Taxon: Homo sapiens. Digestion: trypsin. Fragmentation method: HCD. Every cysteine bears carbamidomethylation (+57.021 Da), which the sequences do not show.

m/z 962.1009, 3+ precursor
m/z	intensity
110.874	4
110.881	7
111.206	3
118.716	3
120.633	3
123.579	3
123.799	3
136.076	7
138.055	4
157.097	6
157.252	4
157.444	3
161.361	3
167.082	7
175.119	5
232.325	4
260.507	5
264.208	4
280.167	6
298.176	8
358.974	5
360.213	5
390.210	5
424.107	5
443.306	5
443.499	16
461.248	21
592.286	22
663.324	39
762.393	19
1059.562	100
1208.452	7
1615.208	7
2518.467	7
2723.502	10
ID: TMNNSAENHTANSSMAYPSLVAMASQR isolated at M+1
Conf.: 85%
Alternative assignments: something unlisted, probability 15%
Modified residues: none; Monoisotopic mass: 2882.2746 Da; Cleavages seen: 7 of 26; Source protein: Immunoglobulin-binding protein 1 (IGBP1, P78318); Location: 129-155; Protein's organism: Homo sapiens; Order taken from the database: T1-Y17, P18-L20, S25-Q26
Annotation:
mz,ion
136.076,imm Y
175.119,y1
280.167,int. PSL-H2O
298.176,int. PSL
390.210,y3
461.248,y4
592.286,y5
663.324,y6
762.393,y7
1059.562,y10